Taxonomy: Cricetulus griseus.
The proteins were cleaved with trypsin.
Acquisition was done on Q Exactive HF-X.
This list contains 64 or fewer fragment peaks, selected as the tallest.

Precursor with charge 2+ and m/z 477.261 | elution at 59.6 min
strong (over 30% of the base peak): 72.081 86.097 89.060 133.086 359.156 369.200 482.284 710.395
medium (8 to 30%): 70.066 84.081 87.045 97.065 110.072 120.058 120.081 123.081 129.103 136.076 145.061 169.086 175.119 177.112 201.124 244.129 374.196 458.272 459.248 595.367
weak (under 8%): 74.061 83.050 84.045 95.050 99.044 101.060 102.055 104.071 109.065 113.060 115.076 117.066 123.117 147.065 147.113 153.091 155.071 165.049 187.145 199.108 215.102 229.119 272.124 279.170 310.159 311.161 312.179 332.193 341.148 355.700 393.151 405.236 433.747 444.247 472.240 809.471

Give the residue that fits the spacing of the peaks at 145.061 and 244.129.
The two peaks differ by 99.068; this matches valine (V), residue mass 99.068.

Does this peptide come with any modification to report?
No, none.

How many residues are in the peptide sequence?
9 residues in total.

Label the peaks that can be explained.
175.119 y1+ +R
312.179 y2+ +H
369.200 y3+ +G
482.284 y4+ +I
595.367 y5+ +I
710.395 y6+ +D
355.700 y6++
809.471 y7+ +V
405.236 y7++
433.747 y8++ +G
145.061 b2+ +SG
244.129 b3+ +V
359.156 b4+ +D
472.240 b5+ +I
341.148 b4-H2O+
117.066 a2+
444.247 a5+
201.124 int(DI-CO)
215.102 int(VD)
229.119 int(DI)
272.124 int(GVD)
72.081 immonium V
86.097 immonium L/I
110.072 immonium H

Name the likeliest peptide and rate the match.
SGVDIIGHR
Confidence: confident
Lower-ranked matches: n/a

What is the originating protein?
Basigin (BSG, Q99PA3), residues 25 to 33; it is shared, with other genes numbering 4.

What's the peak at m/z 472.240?
m/z 472.240, ion b5+, the first 5 residues (SGVDI), charge 1+.

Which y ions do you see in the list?
y1, y2, y3, y4, y5, y6, y7 and y8.